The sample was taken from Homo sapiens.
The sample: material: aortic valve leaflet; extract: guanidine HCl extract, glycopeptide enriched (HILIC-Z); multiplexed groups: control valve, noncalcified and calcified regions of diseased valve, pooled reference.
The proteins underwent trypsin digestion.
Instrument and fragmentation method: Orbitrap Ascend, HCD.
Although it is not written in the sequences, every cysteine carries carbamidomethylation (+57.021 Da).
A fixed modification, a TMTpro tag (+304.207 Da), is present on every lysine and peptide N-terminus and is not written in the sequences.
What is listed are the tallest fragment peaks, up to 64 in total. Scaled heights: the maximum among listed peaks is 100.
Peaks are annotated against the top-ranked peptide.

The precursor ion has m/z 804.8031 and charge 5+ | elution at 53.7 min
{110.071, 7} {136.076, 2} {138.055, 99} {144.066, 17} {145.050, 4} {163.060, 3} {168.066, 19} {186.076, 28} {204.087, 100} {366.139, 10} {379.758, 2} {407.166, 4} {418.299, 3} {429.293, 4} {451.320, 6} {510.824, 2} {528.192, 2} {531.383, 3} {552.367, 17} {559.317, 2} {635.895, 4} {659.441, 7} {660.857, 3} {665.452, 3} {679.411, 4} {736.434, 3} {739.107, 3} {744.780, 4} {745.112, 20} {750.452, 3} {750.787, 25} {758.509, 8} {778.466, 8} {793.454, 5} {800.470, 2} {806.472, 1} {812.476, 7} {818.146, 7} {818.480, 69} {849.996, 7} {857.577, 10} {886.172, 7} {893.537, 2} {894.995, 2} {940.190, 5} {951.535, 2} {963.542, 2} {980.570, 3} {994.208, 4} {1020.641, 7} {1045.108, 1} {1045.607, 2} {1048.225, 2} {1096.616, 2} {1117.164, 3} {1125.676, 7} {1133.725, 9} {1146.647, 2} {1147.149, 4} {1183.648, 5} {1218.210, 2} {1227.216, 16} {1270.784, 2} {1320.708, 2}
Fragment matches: y1 (451.320) | y2 (552.367) | y3 (665.452) | y5 (893.537) | y6 (980.570) | y7++ (559.317) | b1 (418.299) | b2 (531.383) | b3 (659.441) | b4 (758.509) | b5 (857.577) | b6 (1020.641) | b7 (1133.725) | b8 (1270.784) | b8++ (635.895) | b9++ (679.411) | b10++ (736.434) | b11++ (793.454) | b12++ (849.996) | y6-NH3 (963.542) | HexNAc fragment oxonium (138.055) | HexNAc fragment oxonium (144.066) | HexNAc-2H2O oxonium (168.066) | HexNAc-H2O oxonium (186.076) | HexNAc oxonium (204.087) | HexHexNAc oxonium (366.139) | Hex2HexNAc oxonium (528.192) | Y0+++ (750.787) | Y1+++ (818.480) | Y2+++ (886.172) | Y3+++ (940.190) | Y4+++ (994.208) | Y5+++ (1048.225) | Y0++ (1125.676) | Y1++ (1227.216) | H immonium (110.071) | Y immonium (136.076)
Proposed peptide: LLQVVYLHSNN(+1768.64)ITK picked at isotope +1
Posterior probability: 0.90
Alternatives: -
Modifications: an N-glycan of composition HexNAc4Hex5Fuc1 on N11 | Molecular formula: C159[13C]14H286N26[15N]4O76 | Intensity explained: 83% | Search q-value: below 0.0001 | From protein: Biglycan (BGN, P21810) | Residues: 301-314 | Organism: Homo sapiens | Residues whose order the peaks leave open: none